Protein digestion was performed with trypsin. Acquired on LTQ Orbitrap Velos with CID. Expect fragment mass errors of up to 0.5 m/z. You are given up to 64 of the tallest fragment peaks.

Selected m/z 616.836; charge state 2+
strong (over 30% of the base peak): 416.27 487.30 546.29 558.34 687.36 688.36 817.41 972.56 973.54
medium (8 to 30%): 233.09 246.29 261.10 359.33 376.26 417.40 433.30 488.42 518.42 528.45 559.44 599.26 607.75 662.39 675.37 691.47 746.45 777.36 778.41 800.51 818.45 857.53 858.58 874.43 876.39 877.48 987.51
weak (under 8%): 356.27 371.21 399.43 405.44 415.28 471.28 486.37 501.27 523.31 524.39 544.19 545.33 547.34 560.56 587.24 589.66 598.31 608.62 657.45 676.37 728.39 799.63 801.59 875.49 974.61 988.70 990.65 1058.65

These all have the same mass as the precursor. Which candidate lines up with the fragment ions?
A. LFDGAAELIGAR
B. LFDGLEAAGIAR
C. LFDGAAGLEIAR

Option B. For the b and y ions, the match counts are 13 for A, 21 for B and 14 for C.

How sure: 0.99
Annotation: y7 = 687.36 | y10 = 972.56 | y4 = 416.27 | y6 = 558.34 | y5 = 487.30 | b8 = 817.41 | y7 iso1 = 688.36 | b5 = 546.29 | y10 iso1 = 973.54 | y9 = 857.53 | b6 = 675.37 | a2 = 233.09 | b7 = 746.45 | b10 = 987.51 | b2 = 261.10 | b3 = 376.26 | y6 iso1 = 559.44 | precursor-H2O^2+ = 607.75 | y4 iso1 = 417.40 | y2 = 246.29 | y9 iso1 = 858.58 | b9 = 874.43 | y5 iso1 = 488.42 | b8 iso1 = 818.45 | y8 = 800.51 | b4 = 433.30 | y3 = 359.33 | b6 iso1 = 676.37 | y8 iso1 = 801.59 | b6-H2O = 657.45 | b10 iso1 = 988.70 | b9 iso1 = 875.49 | b7-H2O = 728.39 | b5 iso1 = 547.34 | b11 = 1058.65 | b4-H2O = 415.28